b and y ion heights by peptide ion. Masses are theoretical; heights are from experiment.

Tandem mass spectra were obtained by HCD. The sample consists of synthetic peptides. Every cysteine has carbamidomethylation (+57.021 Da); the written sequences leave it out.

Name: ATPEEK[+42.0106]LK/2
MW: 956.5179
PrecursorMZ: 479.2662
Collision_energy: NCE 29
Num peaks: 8
147.11 20 y1
173.09 100 b2
393.22 999 y6++
430.30 20 y3
443.75 20 y7++
559.34 80 y4
688.39 110 y5
785.44 310 y6

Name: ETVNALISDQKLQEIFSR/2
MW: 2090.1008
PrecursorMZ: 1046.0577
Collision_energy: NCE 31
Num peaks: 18
175.12 187 y1
262.15 187 y2
409.22 437 y3
515.25 312 b5
522.30 187 y4
628.33 187 b6
651.35 250 y5
779.40 187 y6
788.94 62 y13++
824.46 62 y14++
881.48 250 y15++
892.49 375 y7
1020.58 250 y8
1148.64 375 y9
1263.67 250 y10
1350.70 999 y11
1463.79 562 y12
1576.87 125 y13

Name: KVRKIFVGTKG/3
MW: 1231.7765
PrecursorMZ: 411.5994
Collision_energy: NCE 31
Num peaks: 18
204.13 486 y2
256.69 54 b4++
305.18 162 y3
313.23 243 b5++
361.22 108 y7++
362.20 999 y4
384.27 135 b3
386.76 432 b6++
436.30 378 b7++
461.27 648 y5
464.81 216 b8++
503.31 162 y9++
512.37 189 b4
515.33 594 b9++
552.85 513 y10++
608.34 324 y6
625.45 189 b5
772.52 108 b6